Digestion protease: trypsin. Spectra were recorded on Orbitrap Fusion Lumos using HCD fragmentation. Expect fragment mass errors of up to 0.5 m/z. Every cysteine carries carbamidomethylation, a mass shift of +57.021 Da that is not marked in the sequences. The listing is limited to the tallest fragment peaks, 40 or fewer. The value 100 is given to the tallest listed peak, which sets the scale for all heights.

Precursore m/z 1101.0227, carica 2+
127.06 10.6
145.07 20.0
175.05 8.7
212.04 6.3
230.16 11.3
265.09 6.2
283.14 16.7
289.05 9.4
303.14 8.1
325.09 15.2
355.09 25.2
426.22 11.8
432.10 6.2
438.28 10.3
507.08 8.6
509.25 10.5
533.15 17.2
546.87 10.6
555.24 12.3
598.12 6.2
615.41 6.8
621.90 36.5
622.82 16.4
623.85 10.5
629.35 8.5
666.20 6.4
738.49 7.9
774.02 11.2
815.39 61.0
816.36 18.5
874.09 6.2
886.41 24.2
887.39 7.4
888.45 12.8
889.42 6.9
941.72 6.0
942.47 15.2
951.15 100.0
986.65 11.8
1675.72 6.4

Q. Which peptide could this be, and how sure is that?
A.
  QTAPGAEAEGSTSQAPGKTEGAR - secure

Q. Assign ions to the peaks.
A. 951.15 = y20^2, 815.39 = y8, 886.41 = y9, 816.36 = y8 isotope, 533.15 = y5, 283.14 = b3-H2O, 986.65 = y21^2, 230.16 = b2, 774.02 = y16^2, 509.25 = b6-NH3, 438.28 = b5-NH3, 175.05 = y1, 303.14 = y3, 738.49 = y15^2, 887.39 = y9 isotope, 1675.72 = y17, 212.04 = b2-H2O, 874.09 = y18^2, 432.10 = y4

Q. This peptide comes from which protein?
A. Alpha-taxilin (Txlna, Q6PAM1), residues 36 to 58.

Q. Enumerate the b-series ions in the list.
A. b2.

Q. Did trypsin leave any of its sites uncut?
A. missed=1; after K18.